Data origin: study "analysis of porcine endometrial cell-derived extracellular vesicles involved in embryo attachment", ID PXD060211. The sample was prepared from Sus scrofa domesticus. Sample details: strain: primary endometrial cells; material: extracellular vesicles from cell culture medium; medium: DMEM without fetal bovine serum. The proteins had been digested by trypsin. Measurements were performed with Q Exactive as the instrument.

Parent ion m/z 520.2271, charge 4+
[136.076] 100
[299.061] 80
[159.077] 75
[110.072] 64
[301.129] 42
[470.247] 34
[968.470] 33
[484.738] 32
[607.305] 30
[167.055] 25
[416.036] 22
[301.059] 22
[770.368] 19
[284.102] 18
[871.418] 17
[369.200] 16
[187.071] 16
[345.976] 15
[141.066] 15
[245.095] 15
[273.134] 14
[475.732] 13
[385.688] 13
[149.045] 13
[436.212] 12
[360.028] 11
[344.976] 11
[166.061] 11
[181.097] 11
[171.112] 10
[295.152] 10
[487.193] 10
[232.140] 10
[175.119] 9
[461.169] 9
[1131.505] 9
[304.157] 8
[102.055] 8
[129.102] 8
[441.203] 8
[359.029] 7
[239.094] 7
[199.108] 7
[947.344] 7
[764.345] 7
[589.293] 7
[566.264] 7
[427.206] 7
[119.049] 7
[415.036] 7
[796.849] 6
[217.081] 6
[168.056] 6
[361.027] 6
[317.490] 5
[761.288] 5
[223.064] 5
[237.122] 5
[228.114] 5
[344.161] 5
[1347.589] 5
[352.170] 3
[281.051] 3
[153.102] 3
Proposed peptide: DAYHPM(ox)SEYPTYHTHGR (almost certain)
Mass error: +2.1 ppm | Explained intensity: 64% | Cleavages seen: 11 of 16 | Source protein: Mucin 1 (Muc1, A0A8B6PI35) | Precursor neutral mass: 2076.879 Da | Residues whose order the peaks leave open: D1-A2, Y3-H4, P5-E8
Fragment assignments: {"y1+": 175.119, "y2+": 232.140, "y3+": 369.200, "y4+": 470.247, "y5+": 607.305, "y5++": 304.157, "y6+": 770.368, "y6++": 385.688, "y7+": 871.418, "y7++": 436.212, "y8+": 968.470, "y8++": 484.738, "y9++": 566.264, "b2+": 187.071, "b4+": 487.193, "y3-NH3+": 352.170, "y5-H2O+": 589.293, "y5-H2O++": 295.152, "y7-H2O++": 427.206, "y8-H2O++": 475.732, "a2+": 159.077, "int PT-CO": 171.112, "int PT-H2O": 181.097, "int PT": 199.108, "int SE": 217.081, "int PM(ox)": 245.095, "int YH-CO": 273.134, "int YH": 301.129, "int PM(ox)SE": 461.169, "imm. E": 102.055, "imm. H": 110.072, "imm. Y": 136.076}